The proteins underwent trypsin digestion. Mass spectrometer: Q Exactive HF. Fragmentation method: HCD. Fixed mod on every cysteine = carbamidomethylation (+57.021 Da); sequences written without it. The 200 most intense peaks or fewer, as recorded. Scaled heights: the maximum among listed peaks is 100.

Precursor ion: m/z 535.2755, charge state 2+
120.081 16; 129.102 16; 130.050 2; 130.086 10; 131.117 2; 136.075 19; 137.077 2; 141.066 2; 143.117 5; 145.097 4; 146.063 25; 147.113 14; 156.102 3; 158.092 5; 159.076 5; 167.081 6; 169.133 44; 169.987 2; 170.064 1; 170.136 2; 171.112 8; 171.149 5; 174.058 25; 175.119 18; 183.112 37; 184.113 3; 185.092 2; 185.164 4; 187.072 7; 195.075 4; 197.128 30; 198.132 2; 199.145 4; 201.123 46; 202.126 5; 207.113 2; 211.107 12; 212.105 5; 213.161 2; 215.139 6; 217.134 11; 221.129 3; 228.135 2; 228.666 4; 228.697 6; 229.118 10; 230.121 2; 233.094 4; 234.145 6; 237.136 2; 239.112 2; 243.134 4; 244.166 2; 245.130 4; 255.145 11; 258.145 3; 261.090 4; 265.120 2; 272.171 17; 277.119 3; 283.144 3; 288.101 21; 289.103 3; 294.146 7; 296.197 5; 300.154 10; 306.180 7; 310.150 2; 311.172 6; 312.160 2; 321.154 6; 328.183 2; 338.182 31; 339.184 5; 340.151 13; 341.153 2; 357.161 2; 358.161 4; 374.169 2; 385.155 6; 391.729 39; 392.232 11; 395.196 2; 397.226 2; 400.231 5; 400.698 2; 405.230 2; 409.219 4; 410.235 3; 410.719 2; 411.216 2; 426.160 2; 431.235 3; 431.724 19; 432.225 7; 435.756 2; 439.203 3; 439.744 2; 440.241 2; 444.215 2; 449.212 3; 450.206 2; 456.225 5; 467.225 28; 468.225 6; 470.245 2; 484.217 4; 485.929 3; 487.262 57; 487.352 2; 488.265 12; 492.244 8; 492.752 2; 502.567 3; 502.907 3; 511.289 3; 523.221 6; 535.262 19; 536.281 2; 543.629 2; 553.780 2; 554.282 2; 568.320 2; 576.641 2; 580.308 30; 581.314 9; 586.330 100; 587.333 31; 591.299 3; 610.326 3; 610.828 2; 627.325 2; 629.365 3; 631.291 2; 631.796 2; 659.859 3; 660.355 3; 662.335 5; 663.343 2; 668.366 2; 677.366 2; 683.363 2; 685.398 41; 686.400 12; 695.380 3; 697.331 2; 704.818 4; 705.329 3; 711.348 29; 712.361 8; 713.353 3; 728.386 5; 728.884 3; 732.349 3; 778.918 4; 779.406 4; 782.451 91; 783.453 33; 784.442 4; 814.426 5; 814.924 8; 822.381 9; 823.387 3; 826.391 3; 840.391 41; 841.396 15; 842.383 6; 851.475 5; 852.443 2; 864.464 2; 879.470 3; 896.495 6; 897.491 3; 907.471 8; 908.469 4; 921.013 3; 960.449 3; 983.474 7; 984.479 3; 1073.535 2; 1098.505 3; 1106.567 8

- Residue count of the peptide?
  9 residues.

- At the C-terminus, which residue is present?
  Arginine (R).

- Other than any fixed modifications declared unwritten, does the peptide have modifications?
  Yes, it is modified: acetylation on the N-terminus.

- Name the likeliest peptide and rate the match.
  (+42.01)-MNPVVSQPR (0.99)

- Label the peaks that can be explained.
  146.06 [a1]; 158.09 [y1-NH3]; 174.06 [b1]; 175.12 [y1]; 255.15 [y2-NH3]; 272.17 [y2]; 288.10 [b2]; 289.10 [b2 isotope]; 296.20 [internal PVV]; 311.17 [internal NPV]; 357.16 [a3]; 385.16 [b3]; 391.73 [y7^2]; 392.23 [y7^2 isotope]; 400.23 [y3]; 439.74 [y8-H2O^2]; 440.24 [y8-NH3^2]; 456.23 [a4]; 484.22 [b4]; 487.26 [y4]; 488.27 [y4 isotope]; 511.29 [internal PVVSQ]; 568.32 [y5-H2O]; 586.33 [y5]; 587.33 [y5 isotope]; 668.37 [y6-NH3]; 685.40 [y6]; 686.40 [y6 isotope]; 782.45 [y7]; 783.45 [y7 isotope]; 879.47 [y8-NH3]; 896.50 [y8]; 897.49 [y8 isotope]

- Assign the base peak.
  The identity of the m/z 586.330 peak is y5: the last 5 residues (VSQPR), charge 1+.